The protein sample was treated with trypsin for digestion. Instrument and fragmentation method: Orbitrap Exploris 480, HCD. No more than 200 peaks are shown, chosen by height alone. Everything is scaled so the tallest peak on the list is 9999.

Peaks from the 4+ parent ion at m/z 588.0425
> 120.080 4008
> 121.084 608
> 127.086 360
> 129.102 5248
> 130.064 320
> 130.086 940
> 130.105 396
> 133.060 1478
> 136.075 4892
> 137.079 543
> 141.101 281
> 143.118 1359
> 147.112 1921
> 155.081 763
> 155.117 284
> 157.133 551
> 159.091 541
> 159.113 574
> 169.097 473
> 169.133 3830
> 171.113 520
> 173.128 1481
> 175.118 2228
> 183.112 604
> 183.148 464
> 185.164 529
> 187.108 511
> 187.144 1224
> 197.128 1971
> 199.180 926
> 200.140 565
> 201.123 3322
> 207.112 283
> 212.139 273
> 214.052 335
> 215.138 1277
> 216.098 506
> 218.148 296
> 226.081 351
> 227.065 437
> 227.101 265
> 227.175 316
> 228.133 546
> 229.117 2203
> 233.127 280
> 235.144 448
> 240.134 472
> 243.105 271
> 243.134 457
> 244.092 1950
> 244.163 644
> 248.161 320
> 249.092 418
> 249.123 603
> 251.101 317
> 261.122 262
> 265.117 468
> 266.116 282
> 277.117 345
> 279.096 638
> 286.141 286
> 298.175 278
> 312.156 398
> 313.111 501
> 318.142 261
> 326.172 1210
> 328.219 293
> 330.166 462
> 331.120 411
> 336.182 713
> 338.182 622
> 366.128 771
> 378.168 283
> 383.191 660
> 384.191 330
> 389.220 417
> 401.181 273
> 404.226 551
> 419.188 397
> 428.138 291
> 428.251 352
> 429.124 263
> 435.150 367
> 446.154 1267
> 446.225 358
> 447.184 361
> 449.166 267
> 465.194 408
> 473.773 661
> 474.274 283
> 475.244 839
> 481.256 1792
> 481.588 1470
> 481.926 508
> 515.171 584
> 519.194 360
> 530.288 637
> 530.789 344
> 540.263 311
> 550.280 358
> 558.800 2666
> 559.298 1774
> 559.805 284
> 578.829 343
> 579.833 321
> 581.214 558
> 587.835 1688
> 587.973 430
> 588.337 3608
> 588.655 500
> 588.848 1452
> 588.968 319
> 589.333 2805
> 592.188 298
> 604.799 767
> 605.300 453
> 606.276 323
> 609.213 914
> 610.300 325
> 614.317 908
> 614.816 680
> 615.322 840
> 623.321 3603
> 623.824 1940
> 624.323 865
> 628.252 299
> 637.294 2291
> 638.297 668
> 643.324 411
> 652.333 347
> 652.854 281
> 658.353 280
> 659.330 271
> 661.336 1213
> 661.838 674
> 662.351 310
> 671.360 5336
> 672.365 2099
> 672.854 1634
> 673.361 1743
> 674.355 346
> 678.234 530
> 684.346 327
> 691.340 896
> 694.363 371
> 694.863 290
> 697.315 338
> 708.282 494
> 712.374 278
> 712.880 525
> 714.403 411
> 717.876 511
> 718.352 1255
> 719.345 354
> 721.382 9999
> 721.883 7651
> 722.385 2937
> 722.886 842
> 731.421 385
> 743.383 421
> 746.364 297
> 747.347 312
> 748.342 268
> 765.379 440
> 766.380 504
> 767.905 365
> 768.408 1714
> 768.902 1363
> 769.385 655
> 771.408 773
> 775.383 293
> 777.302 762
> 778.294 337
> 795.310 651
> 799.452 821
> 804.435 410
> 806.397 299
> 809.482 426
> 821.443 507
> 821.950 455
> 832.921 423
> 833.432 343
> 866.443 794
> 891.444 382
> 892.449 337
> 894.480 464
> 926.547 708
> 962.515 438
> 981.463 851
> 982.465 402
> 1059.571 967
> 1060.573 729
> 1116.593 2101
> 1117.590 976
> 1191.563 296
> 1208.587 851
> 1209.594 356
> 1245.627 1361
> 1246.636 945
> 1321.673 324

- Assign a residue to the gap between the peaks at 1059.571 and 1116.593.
  Difference 57.022, in line with glycine (G) (residue mass 57.021).

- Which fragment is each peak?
  y12++ = 721.38, y12++ M+1 = 721.88, y5 = 671.36, imm Y = 136.08, int. PV-CO = 169.13, y10++ = 623.32, int. SI = 201.12, y12++ M+2 = 722.39, y9++ = 558.80, y1 = 175.12, y9 = 1116.59, y5 M+1 = 672.37, int. PV = 197.13, b2 = 244.09, y10++ M+1 = 623.82, y12+++ = 481.26, y9++ M+1 = 559.30, y11++ M+1 = 673.36, y11++ = 672.85, int. SI-CO = 173.13, y12+++ M+1 = 481.59, y10 = 1245.63, b4 = 446.15, int. PVE = 326.17, y9 M+1 = 1117.59, y8 = 1059.57, y10 M+1 = 1246.64, b5 = 609.21, y10-H2O++ = 614.32, y10++ M+2 = 624.32, y12++ M+3 = 722.89, y10-H2O++ M+2 = 615.32, y3 = 475.24, y6 = 799.45, int. SDY = 366.13, int. GP = 155.08, b7-H2O = 777.30, y8 M+1 = 1060.57, y5++ = 336.18, y10-H2O++ M+1 = 614.82, int. PVEG = 383.19, b7 = 795.31, int. DY = 279.10, y8++ = 530.29, y2 = 338.18, int. SI-H2O = 183.11, int. VS-CO = 159.11, imm Y M+1 = 137.08, int. VS = 187.11, y12+++ M+2 = 481.93, y14++ = 821.44, a2 = 216.10, b3-H2O = 313.11, b6 = 708.28, int. VS-H2O = 169.10, y14++ M+1 = 821.95, y7 = 962.52, b2-NH3 = 227.07, int. PYK = 389.22, b3 = 331.12, int. SDYV = 465.19, int. EGPY = 447.18, int. GP-CO = 127.09, y9-NH3++ = 550.28, b2-H2O = 226.08, y8++ M+1 = 530.79, b7-NH3 = 778.29, int. PVEG M+1 = 384.19, int. DY-CO = 251.10, b5-NH3 = 592.19, b4-H2O = 428.14, int. VEG = 286.14, y9++ M+2 = 559.81, int. DYV = 378.17, int. PY-CO = 233.13, int. SIP = 298.18, y12-H2O++ = 712.37, b4-NH3 = 429.12, int. PY = 261.12, int. GPY = 318.14

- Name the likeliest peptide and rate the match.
  DQSDYVSIPVEGPYKPVHYR (99%)
Likely interfering peptide: VETLLNLDTKPYSDR [z=3] - b2 = 229.12, b3 = 330.17, y5 = 637.29, y8 = 981.46, y10 = 1208.59, y11 = 1321.67